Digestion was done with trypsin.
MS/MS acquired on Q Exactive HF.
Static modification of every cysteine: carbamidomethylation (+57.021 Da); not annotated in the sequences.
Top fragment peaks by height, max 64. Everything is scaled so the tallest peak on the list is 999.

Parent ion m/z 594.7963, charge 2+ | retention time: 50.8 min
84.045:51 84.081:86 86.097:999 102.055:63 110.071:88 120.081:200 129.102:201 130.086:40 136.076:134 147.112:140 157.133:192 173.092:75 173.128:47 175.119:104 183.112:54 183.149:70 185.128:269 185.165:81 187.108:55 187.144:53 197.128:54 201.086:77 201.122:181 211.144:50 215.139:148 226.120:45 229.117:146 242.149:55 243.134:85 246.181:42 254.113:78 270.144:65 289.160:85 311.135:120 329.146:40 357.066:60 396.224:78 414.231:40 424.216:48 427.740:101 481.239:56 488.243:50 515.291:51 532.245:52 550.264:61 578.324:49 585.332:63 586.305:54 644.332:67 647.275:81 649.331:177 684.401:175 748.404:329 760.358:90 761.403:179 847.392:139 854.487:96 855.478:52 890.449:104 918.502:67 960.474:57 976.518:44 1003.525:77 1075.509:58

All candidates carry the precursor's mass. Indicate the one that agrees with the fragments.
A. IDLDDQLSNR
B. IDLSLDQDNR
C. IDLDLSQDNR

Option B.

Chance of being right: 0.99
Ions assigned: imm Q-NH3 = 84.045; imm L/I = 86.097; y1 = 175.119; a2 = 201.122; b2 = 229.117; y2 = 289.160; y4 = 532.245; y5 = 647.275; y6 = 760.358; y7 = 847.392; y8 = 960.474; y9 = 1075.509
Likely also present: EAAGIVVDM[Oxidation]IR (2+, m/z 595.32): b2 = 201.086; b4 = 329.146; y4 = 550.264; y5 = 649.331; y6 = 748.404; y8 = 918.502